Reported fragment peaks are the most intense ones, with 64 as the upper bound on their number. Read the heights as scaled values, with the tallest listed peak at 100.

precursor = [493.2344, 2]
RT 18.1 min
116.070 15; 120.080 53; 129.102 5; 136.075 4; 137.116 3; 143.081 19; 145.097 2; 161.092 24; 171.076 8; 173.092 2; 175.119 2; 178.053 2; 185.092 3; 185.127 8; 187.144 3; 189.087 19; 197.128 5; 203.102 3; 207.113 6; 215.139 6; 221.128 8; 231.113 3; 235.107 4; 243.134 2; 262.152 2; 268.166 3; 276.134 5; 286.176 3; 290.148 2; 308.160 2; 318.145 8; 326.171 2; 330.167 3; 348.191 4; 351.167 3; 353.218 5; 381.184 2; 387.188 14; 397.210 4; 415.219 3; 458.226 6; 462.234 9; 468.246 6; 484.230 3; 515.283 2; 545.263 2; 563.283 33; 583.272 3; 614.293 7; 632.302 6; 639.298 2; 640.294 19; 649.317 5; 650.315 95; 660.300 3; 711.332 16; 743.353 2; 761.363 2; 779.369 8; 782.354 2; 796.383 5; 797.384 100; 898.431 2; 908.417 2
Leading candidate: STFSTNYR(+10.01)
Confidence: very strong
Modified residues: a heavy SILAC label on R8 | Formula: C36[13C]6H62N8[15N]4O15 | Calculated monoisotopic mass: 984.4540 Da | Mass error: +0.2 ppm | Explained intensity: 64% | Backbone bonds with an ion: 7 of 7 | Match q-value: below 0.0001 | Protein: Keratin, type I cytoskeletal 18 (KRT18, P05783) | Position in protein: 7-14 | Protein's organism: Homo sapiens | Measured neutral mass: 984.454 Da | Order not fixed by the main ion series: none
Ions assigned:
* 120.080 = imm. F
* 136.075 = imm. Y
* 161.092 = a2
* 171.076 = b2-H2O
* 185.127 = y1
* 189.087 = b2
* 207.113 = int. FS-CO
* 235.107 = int. FS
* 308.160 = a3
* 318.145 = b3-H2O
* 348.191 = y2
* 462.234 = y3
* 484.230 = precursor-H2O++
* 563.283 = y4
* 632.302 = y5-H2O
* 650.315 = y5
* 779.369 = y6-H2O
* 797.384 = y6
* 898.431 = y7

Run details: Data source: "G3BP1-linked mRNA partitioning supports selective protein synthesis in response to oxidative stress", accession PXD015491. This one is from Homo sapiens. The study asks how the stress granule nucleator G3BP1 partitions mRNAs and proteins under arsenite-induced oxidative stress in prostate cancer PC-3 cells. For proteomics, APEX proximity labelling compared heavy SILAC cells expressing APEX-G3BP1 with light SILAC cells expressing empty APEX vector, with or without arsenite. Biotinylated proteins were pulled down with streptavidin and the light and heavy samples were mixed per run. Experimental condition: strain: PC-3; material: cells; extract: streptavidin pull-down of APEX-biotinylated proteins; silac mix: light empty-vector APEX control and heavy APEX-G3BP1. Proteins were cut into peptides with trypsin. Instrument: Orbitrap Fusion Lumos, HCD.